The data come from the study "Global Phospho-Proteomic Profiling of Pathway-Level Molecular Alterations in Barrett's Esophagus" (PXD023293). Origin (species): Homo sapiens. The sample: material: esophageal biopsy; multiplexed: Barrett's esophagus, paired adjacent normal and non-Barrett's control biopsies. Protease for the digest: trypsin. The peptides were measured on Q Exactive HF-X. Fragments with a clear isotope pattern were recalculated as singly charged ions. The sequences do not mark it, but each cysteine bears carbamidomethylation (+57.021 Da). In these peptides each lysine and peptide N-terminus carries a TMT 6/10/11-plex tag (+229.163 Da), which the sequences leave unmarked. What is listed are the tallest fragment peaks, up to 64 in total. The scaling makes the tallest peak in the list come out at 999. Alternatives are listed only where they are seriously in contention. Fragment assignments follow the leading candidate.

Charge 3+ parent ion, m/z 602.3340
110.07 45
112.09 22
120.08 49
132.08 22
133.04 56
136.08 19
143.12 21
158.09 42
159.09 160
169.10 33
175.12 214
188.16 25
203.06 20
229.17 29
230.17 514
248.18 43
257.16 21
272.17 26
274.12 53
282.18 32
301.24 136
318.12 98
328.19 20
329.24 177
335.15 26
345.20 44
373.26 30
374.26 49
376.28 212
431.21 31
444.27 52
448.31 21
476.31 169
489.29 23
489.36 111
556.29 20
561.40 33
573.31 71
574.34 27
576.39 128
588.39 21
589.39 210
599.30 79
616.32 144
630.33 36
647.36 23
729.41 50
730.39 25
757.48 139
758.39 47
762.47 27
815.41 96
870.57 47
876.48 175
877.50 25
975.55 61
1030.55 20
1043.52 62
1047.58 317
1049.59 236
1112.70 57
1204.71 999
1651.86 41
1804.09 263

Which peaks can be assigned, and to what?
376.28	y1+
489.36	y2+
576.39	y3+
762.47	y4+
877.50	y5+
345.20	b1+
444.27	b2+
573.31	b3+
630.33	b4+
758.39	b5+
815.41	b6+
1043.52	b8+
730.39	a5+
159.09	imm. W
230.17	tag ion

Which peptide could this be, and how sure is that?
* DVEGQGLDWSLK, probability 0.99

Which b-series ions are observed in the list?
b1, b2, b3, b4, b5, b6 and b8.